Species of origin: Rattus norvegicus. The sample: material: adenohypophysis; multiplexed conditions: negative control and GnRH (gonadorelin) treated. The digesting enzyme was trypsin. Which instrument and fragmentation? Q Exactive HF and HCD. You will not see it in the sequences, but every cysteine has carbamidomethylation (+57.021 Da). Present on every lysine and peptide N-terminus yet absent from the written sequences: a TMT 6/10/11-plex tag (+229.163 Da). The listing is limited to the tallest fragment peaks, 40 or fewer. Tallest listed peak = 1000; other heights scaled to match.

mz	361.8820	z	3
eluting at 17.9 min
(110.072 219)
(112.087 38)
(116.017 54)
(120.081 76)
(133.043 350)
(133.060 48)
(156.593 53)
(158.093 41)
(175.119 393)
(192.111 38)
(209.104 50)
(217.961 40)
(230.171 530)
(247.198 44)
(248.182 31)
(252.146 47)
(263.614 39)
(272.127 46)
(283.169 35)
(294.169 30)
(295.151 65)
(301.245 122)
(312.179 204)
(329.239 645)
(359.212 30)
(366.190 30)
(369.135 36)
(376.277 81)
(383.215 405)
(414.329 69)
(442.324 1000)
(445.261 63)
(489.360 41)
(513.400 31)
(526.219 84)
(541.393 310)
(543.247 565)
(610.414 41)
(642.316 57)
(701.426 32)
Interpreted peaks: b2 442.324 | b1 329.239 | y4 543.247 | intact tag 230.171 | y3 383.215 | y1 175.119 | Imm-C(cam) 133.043 | b3 541.393 | Imm-H 110.072 | y2 312.179 | a1 301.245 | y4-17 526.219 | a2 414.329 | y2-17 295.151 | y5 642.316 | y2(2+) 156.593 | int. AH 209.104 | y4(2+) 272.127 | y1-17 158.093 | y4-17(2+) 263.614 | y3(2+) 192.111 | Imm-R-17 112.087 | int. CAH 369.135 | b4 701.426 | a3 513.400 | y3-17 366.190 | y2-18 294.169
Assignment: VLVCAHR
Match probability: 0.99
Error: +1.8 ppm; Matched intensity: 90%; Cleavages seen: 6 of 6; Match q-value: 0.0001; Protein match: Integrin alpha 3 variant B (Itga3, I4DUB5); Species: Rattus norvegicus; Order not shown by the fragments: none